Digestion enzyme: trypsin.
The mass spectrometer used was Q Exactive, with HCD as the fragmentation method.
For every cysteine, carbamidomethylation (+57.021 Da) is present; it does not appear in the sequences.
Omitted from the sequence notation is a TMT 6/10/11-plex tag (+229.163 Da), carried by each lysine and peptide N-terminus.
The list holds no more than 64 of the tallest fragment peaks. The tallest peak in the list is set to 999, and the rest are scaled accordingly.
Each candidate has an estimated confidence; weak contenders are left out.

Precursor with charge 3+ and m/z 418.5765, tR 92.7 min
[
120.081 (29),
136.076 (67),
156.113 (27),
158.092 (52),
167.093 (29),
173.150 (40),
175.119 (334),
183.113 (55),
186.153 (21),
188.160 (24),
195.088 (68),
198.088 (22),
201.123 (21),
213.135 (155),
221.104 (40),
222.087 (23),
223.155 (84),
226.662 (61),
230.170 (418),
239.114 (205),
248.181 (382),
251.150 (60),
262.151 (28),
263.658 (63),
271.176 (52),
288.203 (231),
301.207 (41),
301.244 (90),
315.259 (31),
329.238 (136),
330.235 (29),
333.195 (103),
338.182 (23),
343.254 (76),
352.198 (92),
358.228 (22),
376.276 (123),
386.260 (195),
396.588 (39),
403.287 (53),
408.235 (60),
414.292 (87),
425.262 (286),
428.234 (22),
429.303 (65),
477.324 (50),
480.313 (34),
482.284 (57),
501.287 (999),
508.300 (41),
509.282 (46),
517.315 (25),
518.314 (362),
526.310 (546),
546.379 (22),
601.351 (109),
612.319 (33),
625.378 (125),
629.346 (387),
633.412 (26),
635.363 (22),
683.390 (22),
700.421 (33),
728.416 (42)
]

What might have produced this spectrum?
VGDQVTHIR [firm, 99%]

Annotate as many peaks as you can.
- y(1)-NH3, 158.092
- y(1), 175.119
- int(VT-H2O), 183.113
- int(VT), 201.123
- y(3)²⁺, 213.135
- int(TH-H2O), 221.104
- int(HI-CO), 223.155
- cleaved tag, 230.170
- int(TH), 239.114
- int(HI), 251.150
- y(4)²⁺, 263.658
- y(2)-NH3, 271.176
- y(2), 288.203
- a(1), 301.244
- b(1), 329.238
- int(VTH), 338.182
- int(THI), 352.198
- b(2), 386.260
- y(3)-NH3, 408.235
- y(3), 425.262
- b(3), 501.287
- y(4)-H2O, 508.300
- y(4)-NH3, 509.282
- y(4), 526.310
- a(4), 601.351
- b(4)-NH3, 612.319
- y(5), 625.378
- b(4), 629.346
- a(5), 700.421
- b(5), 728.416

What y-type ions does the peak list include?
y1, y2, y3, y4 and y5.

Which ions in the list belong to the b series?
b1, b2, b3, b4 and b5.